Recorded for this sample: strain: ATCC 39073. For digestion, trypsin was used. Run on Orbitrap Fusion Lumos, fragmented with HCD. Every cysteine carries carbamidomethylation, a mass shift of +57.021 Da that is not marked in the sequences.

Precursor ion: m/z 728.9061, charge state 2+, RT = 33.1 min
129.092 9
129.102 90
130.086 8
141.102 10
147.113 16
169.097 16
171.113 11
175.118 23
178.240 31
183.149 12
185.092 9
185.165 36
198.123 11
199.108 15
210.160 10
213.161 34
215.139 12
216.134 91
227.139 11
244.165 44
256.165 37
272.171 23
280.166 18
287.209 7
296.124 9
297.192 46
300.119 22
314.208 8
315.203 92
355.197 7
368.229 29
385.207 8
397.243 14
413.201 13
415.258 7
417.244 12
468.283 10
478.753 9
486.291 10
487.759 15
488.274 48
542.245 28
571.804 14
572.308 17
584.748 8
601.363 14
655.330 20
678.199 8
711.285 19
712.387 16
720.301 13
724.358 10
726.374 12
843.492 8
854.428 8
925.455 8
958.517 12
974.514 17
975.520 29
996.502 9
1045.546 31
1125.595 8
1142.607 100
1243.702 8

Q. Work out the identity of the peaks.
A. 129.102 is y1-H2O, 130.086 is y1-NH3, 147.113 is y1, 185.092 is internal-PS, 198.123 is b2-H2O, 199.108 is b2-NH3, 216.134 is b2, 287.209 is a3, 297.192 is b3-H2O, 300.119 is internal-PSD, 315.203 is b3, 355.197 is b7-H2O^2, 413.201 is internal-PSDI, 417.244 is y4, 488.274 is y5, 542.245 is internal-PSDIE, 571.804 is y11^2, 572.308 is y11^2 13C, 601.363 is y6, 655.330 is internal-PSDIEI, 712.387 is y7-H2O, 843.492 is y8, 958.517 is y9, 1045.546 is y10, 1125.595 is y11-NH3, 1142.607 is y11

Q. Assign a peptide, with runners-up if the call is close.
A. SKVPSDIEIAQAAK
Posterior probability: 99%
Next best: nothing close

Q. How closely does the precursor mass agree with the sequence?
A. Error +3.0 ppm vs. calculated m/z 728.9039.

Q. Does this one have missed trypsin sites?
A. 1, C-terminal to K2.